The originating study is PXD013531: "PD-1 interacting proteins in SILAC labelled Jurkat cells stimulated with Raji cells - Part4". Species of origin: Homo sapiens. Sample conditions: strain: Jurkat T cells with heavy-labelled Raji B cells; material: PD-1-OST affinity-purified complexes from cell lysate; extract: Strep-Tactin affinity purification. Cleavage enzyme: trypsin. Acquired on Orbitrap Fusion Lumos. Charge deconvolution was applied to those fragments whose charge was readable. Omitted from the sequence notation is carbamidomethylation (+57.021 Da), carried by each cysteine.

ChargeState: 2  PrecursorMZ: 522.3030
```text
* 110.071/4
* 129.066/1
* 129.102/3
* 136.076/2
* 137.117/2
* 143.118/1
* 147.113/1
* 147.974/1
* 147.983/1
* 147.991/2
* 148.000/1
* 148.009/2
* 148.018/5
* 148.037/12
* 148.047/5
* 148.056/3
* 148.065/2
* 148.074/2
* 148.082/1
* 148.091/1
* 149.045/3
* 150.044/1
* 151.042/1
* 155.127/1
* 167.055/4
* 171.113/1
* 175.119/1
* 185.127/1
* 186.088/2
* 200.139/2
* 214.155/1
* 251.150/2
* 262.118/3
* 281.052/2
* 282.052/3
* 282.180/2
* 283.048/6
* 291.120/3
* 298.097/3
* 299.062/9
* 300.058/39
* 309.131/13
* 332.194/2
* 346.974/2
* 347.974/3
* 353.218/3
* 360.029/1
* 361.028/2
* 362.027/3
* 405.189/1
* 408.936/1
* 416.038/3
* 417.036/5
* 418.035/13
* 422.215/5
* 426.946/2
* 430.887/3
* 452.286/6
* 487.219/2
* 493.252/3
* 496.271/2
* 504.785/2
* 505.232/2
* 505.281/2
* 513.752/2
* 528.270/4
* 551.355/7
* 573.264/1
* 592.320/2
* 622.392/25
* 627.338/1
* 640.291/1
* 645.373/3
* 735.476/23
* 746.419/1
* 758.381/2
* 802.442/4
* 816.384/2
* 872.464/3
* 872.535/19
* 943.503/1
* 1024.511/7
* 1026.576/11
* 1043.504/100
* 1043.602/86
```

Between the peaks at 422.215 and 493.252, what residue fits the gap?
It works out to 71.037, which fits alanine (A) (residue mass 71.037).

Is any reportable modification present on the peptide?
Yes. To be listed: a heavy SILAC label on R10.

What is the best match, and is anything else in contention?
1. NGHLAVVAPR[Label:13C(6)15N(4)], 0.99

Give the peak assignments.
110.071: Imm-H
185.127: y1
282.180: y2
291.120: b3-H2O
309.131: b3
353.218: y3
405.189: b4-NH3
422.215: b4
452.286: y4
493.252: b5
551.355: y5
592.320: b6
622.392: y6
735.476: y7
872.535: y8
1043.602: parent

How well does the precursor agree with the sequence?
Error in ppm: +0.3 (calculated m/z 522.3028).

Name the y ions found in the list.
y1, y2, y3, y4, y5, y6, y7 and y8.

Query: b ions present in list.
b3, b4, b5 and b6.

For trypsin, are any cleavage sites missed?
Zero.